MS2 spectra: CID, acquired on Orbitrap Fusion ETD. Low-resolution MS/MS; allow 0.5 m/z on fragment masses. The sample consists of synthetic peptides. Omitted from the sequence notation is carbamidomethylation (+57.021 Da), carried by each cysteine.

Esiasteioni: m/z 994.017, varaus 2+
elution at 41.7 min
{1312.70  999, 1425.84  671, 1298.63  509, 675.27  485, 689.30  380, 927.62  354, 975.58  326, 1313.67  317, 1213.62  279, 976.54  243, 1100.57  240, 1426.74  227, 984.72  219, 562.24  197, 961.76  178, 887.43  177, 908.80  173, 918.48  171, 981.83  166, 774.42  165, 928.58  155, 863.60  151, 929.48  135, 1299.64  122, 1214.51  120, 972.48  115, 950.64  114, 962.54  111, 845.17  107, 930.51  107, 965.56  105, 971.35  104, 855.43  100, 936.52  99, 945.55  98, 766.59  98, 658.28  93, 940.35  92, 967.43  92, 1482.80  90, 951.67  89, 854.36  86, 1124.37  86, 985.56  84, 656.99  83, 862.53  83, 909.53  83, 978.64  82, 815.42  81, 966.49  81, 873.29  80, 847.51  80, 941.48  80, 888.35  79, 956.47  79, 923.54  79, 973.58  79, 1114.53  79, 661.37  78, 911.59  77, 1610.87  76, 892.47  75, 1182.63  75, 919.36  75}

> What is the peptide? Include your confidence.
GLGAGHPVPSGGILVLGQDQD
Conf.: 0.99
Could also be: n/a

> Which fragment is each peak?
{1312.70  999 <b15>, 1425.84  671 <b16>, 1298.63  509 <y13>, 675.27  485 <y6>, 689.30  380 <b8>, 927.62  354 <b20++>, 975.58  326 <?>, 1313.67  317 <b15 M+1>, 1213.62  279 <b14>, 976.54  243 <?>, 1100.57  240 <b13>, 1426.74  227 <b16 M+1>, 984.72  219 <?>, 562.24  197 <y5 or a7>, 961.76  178 <?>, 887.43  177 <y8>, 908.80  173 <?>, 918.48  171 <?>, 981.83  166 <?>, 774.42  165 <y7>, 928.58  155 <?>, 863.60  151 <b19++>, 929.48  135 <?>, 1299.64  122 <y13 M+1>, 1214.51  120 <b14 M+1>, 972.48  115 <?>, 950.64  114 <?>, 962.54  111 <?>, 845.17  107 <y17++>, 930.51  107 <?>, 965.56  105 <y20++>, 971.35  104 <?>, 855.43  100 <b10-H2O>, 936.52  99 <?>, 945.55  98 <?>, 766.59  98 <?>, 658.28  93 <y6-NH3>, 940.35  92 <?>, 967.43  92 <?>, 1482.80  90 <b17>, 951.67  89 <?>, 854.36  86 <?>, 1124.37  86 <?>, 985.56  84 <?>, 656.99  83 <b15++>, 862.53  83 <?>, 909.53  83 <?>, 978.64  82 <?>, 815.42  81 <?>, 966.49  81 <?>, 873.29  80 <?>, 847.51  80 <?>, 941.48  80 <?>, 888.35  79 <y8 M+1>, 956.47  79 <y20-H2O++>, 923.54  79 <?>, 973.58  79 <?>, 1114.53  79 <y11>, 661.37  78 <a8>, 911.59  77 <?>, 1610.87  76 <b18>, 892.47  75 <?>, 1182.63  75 <?>, 919.36  75 <?>}

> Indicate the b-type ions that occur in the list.
b8, b13, b14, b15, b16, b17, b18, b19 and b20.

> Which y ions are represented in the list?
y6, y7, y8, y11, y13, y17 and y20.

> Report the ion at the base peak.
m/z 1312.70 is due to b15, that is, the first 15 residues (GLGAGHPVPSGGILV), charge 1+.

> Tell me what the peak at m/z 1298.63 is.
Peak at m/z 1298.63, assigned y13: the last 13 residues (PSGGILVLGQDQD), charge 1+.